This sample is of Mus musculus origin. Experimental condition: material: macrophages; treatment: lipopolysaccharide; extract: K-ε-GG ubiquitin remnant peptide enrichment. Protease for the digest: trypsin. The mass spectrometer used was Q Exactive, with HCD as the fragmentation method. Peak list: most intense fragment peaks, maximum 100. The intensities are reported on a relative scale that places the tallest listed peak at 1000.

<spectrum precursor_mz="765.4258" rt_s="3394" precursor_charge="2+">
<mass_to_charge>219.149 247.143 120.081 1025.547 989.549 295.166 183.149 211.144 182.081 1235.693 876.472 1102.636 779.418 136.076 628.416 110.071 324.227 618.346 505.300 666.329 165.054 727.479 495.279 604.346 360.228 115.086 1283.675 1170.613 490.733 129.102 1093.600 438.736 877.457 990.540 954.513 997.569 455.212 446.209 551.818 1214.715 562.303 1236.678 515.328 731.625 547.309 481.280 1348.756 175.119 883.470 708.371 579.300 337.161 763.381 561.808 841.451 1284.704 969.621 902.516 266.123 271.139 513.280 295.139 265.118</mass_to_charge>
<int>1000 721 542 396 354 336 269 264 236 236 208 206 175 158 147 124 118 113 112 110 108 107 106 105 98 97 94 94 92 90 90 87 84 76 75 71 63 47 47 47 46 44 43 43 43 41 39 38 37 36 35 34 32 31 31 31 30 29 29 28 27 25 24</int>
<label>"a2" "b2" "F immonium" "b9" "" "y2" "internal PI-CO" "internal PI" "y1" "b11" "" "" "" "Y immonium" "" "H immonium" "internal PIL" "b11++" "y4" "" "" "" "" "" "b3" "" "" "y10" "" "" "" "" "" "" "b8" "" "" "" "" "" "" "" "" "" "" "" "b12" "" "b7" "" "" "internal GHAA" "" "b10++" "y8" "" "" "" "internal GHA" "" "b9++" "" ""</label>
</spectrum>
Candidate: FVLSK[GG]GHAAPILY
Reliability: very high, 99%
Mods: a diglycine remnant of ubiquitin on K5
Chemical formula: C73H112N18O18
Calculated monoisotopic mass: 1528.8402 Da
Explained intensity: 62%
Bonds covered: 9 of 12
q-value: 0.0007
Specificity: one end was not made by the enzyme